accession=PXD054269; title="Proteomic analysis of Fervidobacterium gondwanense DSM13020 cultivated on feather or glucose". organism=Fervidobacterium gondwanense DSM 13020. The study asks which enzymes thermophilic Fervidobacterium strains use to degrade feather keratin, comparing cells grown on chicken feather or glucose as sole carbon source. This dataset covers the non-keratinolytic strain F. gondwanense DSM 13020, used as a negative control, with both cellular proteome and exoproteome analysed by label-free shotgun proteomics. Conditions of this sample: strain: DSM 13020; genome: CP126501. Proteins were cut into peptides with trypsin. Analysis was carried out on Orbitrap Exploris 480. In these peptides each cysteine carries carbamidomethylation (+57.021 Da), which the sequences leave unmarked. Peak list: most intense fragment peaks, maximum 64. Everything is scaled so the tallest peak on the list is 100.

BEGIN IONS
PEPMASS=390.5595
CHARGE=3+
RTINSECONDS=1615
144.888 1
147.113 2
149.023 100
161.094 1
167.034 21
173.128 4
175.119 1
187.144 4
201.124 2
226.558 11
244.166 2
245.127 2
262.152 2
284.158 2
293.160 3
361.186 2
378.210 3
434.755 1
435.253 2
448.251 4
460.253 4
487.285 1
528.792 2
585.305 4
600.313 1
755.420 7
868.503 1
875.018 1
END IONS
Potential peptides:
#1 LSTIGLHTATR (confidence 99%)
Elemental formula: C50H88N16O16 | Calculated monoisotopic mass: 1168.6564 Da | Bonds covered: 7 of 10 | Protein match: Trehalose synthase (ADP-glucose) (SAMN02745226_00050, A0A1M7RRU2) | Taxon: Fervidobacterium gondwanense | Precursor neutral mass: 1168.657 Da
Fragment assignments: 173.128: a2, 175.119: y1, 201.124: b2, 284.158: b3-H2O, 293.160: y5++, 378.210: y7++, 434.755: y8++, 435.253: y8++ M+1, 448.251: y4, 528.792: y10++, 585.305: y5, 755.420: y7, 868.503: y8